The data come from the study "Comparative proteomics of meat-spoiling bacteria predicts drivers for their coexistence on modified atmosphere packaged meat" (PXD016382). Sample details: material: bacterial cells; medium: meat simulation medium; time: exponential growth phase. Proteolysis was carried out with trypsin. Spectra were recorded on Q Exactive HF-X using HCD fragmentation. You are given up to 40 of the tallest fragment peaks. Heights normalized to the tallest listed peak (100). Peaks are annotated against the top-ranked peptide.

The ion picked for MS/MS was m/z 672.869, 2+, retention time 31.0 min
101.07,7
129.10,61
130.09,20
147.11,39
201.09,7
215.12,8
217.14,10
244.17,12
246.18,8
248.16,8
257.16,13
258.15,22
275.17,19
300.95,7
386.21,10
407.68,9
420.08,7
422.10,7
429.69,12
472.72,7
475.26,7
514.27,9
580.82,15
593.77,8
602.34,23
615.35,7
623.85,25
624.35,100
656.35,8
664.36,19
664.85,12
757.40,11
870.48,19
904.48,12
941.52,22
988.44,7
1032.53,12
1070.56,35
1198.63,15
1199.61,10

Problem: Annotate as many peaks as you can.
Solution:
y_1: 147.11
y_2: 275.17
y_4: 475.26
b_4: 514.27
b_6: 656.35
b_7: 757.40
b_8: 870.48
b_9: 941.52
b_10: 1070.56
b_11: 1198.63
y_1-H2O: 129.10
y_1-NH3: 130.09
y_2-H2O: 257.16
y_2-NH3: 258.15
y_3-H2O: 386.21
p-NH3²⁺: 664.36
Q immonium: 101.07

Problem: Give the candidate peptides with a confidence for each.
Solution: {"LREDAATLAEQK": "confident"}

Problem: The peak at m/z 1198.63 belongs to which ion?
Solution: At m/z 1198.63 the ion is b_11, which denotes the first 11 residues (LREDAATLAEQ), charge 1+.

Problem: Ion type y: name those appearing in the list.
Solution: y1, y2 and y4.

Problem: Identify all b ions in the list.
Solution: b4, b6, b7, b8, b9, b10 and b11.

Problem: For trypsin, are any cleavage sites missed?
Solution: Yes: after R2 (1 in all).